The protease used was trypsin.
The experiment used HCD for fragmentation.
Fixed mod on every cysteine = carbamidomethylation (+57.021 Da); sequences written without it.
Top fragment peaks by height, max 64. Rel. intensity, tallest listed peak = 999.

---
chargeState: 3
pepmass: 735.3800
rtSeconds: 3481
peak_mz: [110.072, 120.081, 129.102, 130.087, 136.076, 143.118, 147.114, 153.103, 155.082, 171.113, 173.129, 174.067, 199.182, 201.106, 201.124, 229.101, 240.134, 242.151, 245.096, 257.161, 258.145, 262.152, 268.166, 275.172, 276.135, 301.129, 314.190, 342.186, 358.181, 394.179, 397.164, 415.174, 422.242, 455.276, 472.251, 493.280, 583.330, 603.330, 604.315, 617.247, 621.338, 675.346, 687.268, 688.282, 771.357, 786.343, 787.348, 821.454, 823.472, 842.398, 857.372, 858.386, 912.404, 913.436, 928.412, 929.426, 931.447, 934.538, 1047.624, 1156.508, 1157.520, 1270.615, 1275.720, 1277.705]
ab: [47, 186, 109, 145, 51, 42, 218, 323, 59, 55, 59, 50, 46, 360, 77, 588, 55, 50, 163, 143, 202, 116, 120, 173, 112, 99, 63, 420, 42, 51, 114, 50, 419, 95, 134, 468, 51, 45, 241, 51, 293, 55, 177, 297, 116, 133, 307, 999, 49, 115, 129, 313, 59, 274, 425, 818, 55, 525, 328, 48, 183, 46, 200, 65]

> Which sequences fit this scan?
HYNW[Oxidation]AVAAPMILSLQAFQK
P(correct): 90%

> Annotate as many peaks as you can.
{"821.454": "y7", "929.426": "b8", "229.101": "int(PM)", "934.538": "y8", "493.280": "y4", "342.186": "int(PMI)", "422.242": "y3", "201.106": "int(PM-CO)", "1047.624": "y9", "858.386": "b7", "787.348": "b6", "688.282": "b5", "621.338": "y5", "604.315": "y5-NH3", "147.114": "y1", "258.145": "y2-NH3", "1275.720": "y11", "120.081": "immonium F", "1157.520": "b10", "275.172": "y2", "130.087": "y1-NH3", "257.161": "y2-H2O", "397.164": "b3-H2O", "276.135": "int(FQ)", "129.102": "y1-H2O", "301.129": "b2", "201.124": "int(LS)", "173.129": "int(LS-CO)", "912.404": "b8-NH3", "240.134": "int(AAP)", "171.113": "int(AV)", "136.076": "immonium Y", "394.179": "b6++", "617.247": "b4", "415.174": "b3", "242.151": "int(LQ)", "110.072": "immonium H", "1270.615": "b11", "143.118": "int(AV-CO)"}

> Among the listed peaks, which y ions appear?
y1, y2, y3, y4, y5, y7, y8, y9 and y11.